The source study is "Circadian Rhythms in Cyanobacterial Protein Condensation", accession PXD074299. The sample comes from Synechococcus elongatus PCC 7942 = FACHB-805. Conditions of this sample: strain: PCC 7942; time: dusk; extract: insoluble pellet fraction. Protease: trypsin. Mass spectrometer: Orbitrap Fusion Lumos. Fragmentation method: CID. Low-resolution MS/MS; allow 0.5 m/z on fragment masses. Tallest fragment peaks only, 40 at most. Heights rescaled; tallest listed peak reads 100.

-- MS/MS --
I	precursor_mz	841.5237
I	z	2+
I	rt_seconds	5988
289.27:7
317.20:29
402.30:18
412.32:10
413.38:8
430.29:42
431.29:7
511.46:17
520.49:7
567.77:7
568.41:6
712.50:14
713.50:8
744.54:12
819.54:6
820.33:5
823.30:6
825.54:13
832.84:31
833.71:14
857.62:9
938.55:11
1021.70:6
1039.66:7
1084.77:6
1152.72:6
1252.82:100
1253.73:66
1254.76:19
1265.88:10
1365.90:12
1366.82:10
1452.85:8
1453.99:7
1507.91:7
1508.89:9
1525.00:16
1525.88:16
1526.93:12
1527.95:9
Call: [TMT6plex]-SLPANLLTLILER 99%
Modified residues: a TMT 6/10/11-plex tag on the N-terminus
Molecular formula: C74[13C]4H137N18[15N]O21
Calculated mass: 1681.0341 Da
Matched intensity: 72%
Bonds covered: 10 of 12
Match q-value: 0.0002
From protein: 3-dehydroquinate synthase (aroB, Q5N3D4)
Residues: 215-227
Species: Synechococcus sp.
Neutral mass: 1681.033 Da
Assigned peaks: a1 at 289.27, b1 at 317.20, a2 at 402.30, b2-H2O at 412.32, b2 at 430.29, b2 13C at 431.29, b5 at 712.50, b5 13C at 713.50, y6 at 744.54, b6 at 825.54, parent-H2O^2 at 832.84, y7 at 857.62, b7 at 938.55, b8-H2O at 1021.70, b8 at 1039.66, y9 at 1084.77, b9 at 1152.72, y11 at 1252.82, y11 13C at 1253.73, b10 at 1265.88, y12 at 1365.90, y12 13C at 1366.82, b12 at 1507.91